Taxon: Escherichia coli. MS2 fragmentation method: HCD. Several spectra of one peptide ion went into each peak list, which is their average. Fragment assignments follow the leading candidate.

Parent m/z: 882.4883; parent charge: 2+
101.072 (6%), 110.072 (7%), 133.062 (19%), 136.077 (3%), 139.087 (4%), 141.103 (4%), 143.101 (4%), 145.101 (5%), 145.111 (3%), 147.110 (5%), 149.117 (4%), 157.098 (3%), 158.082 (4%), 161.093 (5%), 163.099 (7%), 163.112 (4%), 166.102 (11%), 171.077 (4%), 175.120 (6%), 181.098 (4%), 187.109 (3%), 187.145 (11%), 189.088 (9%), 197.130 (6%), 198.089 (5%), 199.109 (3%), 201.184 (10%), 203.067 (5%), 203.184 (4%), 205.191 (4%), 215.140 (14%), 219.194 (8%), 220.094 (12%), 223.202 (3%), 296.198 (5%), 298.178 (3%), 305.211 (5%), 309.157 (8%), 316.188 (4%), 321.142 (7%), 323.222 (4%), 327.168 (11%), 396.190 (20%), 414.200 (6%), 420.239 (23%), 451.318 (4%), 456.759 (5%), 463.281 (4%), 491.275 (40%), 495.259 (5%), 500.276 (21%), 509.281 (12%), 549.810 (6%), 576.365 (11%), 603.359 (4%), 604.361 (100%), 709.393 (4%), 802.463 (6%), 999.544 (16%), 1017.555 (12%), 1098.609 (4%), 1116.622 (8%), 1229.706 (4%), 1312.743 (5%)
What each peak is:
  133.062 y(1)
  220.094 y(2)
  321.142 y(3)
  420.239 b(1)
  491.275 b(2)
  604.361 b(3)
  802.463 b(5)
  1017.555 b(7)
  1116.622 b(8)
  1229.706 b(9)
  203.067 y(2)-NH3
  999.544 b(7)-H2O
  1098.609 b(8)-H2O
  1312.743 b(10)-H2O
  463.281 a(2)
  576.365 a(3)
  161.093 int TS-CO
  171.077 int TS-H2O
  181.098 int PT-H2O
  187.109 int SV
  187.145 int LT-CO
  189.088 int TS
  197.130 int LT-H2O
  199.109 int PT
  215.140 int LT
  298.178 int TIT-H2O
  309.157 int PTQ-H2O
  316.188 int TIT
  327.168 int PTQ
  414.200 int PTQS
  101.072 imm(Q)
  305.211 cleaved tag
Matches:
#1 [iTRAQ8plex]-DAIPTQSVLTITSN | 99%
PTMs: an iTRAQ 8-plex tag on the N-terminus
Elemental formula: C69[13C]7H130N19[15N]O27
Order not shown by the fragments: P4-T5, Q6-S7, T10-I11